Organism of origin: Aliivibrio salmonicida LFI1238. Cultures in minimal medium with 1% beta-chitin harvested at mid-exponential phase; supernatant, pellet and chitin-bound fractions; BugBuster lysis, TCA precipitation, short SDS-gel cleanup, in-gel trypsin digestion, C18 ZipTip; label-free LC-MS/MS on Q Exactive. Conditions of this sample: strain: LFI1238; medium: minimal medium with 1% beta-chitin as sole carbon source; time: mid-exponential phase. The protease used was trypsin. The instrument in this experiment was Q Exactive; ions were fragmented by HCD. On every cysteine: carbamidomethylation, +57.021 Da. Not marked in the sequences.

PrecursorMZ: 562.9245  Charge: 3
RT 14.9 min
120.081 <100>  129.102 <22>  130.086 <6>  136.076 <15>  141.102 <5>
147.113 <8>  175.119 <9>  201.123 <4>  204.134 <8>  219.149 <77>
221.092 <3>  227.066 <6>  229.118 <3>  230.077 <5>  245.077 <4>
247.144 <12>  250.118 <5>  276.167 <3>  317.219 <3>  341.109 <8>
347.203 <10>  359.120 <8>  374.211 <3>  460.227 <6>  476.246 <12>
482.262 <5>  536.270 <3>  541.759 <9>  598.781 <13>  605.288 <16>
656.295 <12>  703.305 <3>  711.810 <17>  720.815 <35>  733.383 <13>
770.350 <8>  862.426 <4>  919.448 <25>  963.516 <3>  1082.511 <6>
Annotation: 175.119 [y1] | 276.167 [y2] | 347.203 [y3] | 476.246 [y4] | 605.288 [y5] | 733.383 [y6] | 862.426 [y7] | 919.448 [y8] | 460.227 [y8²⁺] | 1082.511 [y9] | 541.759 [y9²⁺] | 598.781 [y10²⁺] | 656.295 [y11²⁺] | 720.815 [y12²⁺] | 770.350 [y13²⁺] | 247.144 [b2] | 711.810 [y12-H2O²⁺] | 219.149 [a2] | 201.123 [int VE-CO] | 221.092 [int YG] | 227.066 [int ED-H2O] | 229.118 [int VE] | 230.077 [int DN] | 245.077 [int ED] | 341.109 [int EDN-H2O] | 359.120 [int EDN] | 120.081 [imm(F)] | 136.076 [imm(Y)]
Peptide: FVEDNYGEKEEATR 99%
Chemical formula: C72H107N19O28 | Monoisotopic mass: 1685.7533 Da | Error: -1.0 ppm | Cleavages seen: 13 of 13 | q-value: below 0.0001 | Order not shown by the fragments: none